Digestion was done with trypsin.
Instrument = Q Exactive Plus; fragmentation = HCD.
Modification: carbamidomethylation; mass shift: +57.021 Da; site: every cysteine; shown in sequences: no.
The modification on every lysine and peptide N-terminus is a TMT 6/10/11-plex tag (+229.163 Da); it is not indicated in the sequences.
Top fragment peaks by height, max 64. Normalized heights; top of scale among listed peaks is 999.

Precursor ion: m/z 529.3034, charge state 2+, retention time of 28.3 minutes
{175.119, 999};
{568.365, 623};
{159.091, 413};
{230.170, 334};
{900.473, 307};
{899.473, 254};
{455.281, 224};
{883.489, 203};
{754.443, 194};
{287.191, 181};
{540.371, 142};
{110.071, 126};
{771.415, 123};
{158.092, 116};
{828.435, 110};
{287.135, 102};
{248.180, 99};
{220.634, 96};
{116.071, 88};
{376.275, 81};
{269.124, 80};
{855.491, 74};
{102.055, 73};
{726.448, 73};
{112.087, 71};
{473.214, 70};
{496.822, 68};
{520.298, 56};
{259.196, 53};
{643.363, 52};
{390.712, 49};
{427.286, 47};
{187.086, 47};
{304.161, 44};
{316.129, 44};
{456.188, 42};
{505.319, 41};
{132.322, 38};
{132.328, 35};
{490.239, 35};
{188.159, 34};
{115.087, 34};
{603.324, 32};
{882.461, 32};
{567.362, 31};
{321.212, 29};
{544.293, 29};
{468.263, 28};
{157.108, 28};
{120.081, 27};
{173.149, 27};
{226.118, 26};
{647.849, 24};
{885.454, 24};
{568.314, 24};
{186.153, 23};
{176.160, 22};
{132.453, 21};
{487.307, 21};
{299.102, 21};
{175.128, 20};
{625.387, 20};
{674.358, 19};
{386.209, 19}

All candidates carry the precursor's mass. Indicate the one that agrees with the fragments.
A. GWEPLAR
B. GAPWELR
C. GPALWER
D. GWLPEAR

Which one? C, GPALWER.

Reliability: firm
What each peak is:
102.055  imm E
112.087  imm R-NH3
157.108  y1-H2O
158.092  y1-NH3
159.091  imm W
175.119  y1
230.170  tag ion
259.196  a1
287.135  y2-NH3
287.191  b1
304.161  y2
316.129  internal WE
386.209  y6 2+
427.286  a3
455.281  b3
468.263  internal PALW
473.214  y3-NH3
490.239  y3
520.298  p-H2O 2+
540.371  a4
568.365  b4
603.324  y4
674.358  y5
726.448  a5
754.443  b5
771.415  y6
855.491  a6
883.489  b6